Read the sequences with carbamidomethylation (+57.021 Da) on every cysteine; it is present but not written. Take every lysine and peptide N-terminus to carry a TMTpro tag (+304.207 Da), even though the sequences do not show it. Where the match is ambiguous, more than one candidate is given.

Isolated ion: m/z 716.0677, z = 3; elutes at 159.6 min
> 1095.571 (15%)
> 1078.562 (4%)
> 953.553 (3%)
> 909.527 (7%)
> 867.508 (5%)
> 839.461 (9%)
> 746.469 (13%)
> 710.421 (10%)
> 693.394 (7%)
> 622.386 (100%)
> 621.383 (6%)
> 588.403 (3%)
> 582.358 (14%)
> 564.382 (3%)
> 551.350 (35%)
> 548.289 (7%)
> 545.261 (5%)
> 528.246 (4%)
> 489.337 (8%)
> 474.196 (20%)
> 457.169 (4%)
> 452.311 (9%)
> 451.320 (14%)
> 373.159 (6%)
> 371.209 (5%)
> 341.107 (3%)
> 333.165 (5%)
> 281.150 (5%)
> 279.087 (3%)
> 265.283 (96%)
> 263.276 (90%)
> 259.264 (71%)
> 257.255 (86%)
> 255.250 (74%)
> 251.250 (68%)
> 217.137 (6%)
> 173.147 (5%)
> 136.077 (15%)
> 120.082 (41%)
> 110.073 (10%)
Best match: FVAPFNDVIEQMK 0.99
Calculated mass: 2145.1789 Da
Precursor error: +1.1 ppm
Matched intensity: 30%
Cleavages seen: 7 of 12
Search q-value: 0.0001
Neutral mass: 2145.181 Da
Assigned peaks: y1 451.320, y2 582.358, y3 710.421, y4 839.461, b2 551.350, b3 622.386, b7 1095.571, y3-NH3 693.394, b7-NH3 1078.562, internal-PFND 474.196, Imm-F 120.082

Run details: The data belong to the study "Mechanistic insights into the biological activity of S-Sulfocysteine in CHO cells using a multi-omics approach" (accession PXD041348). The material is from Cricetulus griseus. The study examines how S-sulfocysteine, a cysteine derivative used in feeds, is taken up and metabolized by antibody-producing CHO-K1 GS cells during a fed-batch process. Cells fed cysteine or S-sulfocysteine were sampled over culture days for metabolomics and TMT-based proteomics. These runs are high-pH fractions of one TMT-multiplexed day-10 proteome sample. Sample details: run type: fraction series; strain: CHO-K1 GS; material: cells; extract: tryptic peptides, high pH reversed-phase fraction; fraction: fraction 4. The proteins were cleaved with trypsin. The data come from timsTOF Pro.